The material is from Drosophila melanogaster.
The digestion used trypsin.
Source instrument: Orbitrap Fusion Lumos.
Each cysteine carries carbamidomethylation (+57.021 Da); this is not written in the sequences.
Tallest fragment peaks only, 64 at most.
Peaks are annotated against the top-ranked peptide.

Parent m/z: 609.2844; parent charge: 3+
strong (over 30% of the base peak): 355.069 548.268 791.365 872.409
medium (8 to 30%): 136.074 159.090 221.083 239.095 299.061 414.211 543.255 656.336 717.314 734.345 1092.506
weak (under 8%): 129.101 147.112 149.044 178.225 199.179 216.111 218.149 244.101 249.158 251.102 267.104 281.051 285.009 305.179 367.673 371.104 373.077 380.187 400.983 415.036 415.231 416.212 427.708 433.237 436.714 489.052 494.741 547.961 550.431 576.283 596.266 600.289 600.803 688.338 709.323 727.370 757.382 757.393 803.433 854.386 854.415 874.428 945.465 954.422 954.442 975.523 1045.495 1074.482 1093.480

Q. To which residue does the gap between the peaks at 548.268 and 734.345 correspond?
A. Here the gap is 186.077, a match for tryptophan (W) with its residue mass of 186.079.

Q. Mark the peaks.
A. 129.101 [y1-H2O+], 136.074 [imm Y], 147.112 [y1+], 159.090 [imm W], 218.149 [y2+], 249.158 [a2+], 305.179 [y3+], 367.673 [y6++], 414.211 [b3+], 415.231 [y4-H2O+], 416.212 [y4-NH3+], 427.708 [b7-H2O++], 433.237 [y4+], 436.714 [b7++], 543.255 [b4+], 548.268 [y5+], 656.336 [b5+], 717.314 [y6-NH3+], 734.345 [y6+], 757.393 [b6+], 791.365 [y7+], 854.415 [b7-H2O+], 872.409 [b7+], 954.422 [y8+], 1074.482 [b9-H2O+], 1092.506 [b9+]

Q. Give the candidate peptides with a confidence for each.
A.
  YLHELTDYGWDQSAK, probability 99%

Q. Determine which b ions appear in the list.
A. b3, b4, b5, b6, b7 and b9.

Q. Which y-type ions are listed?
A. y1, y2, y3, y4, y5, y6, y7 and y8.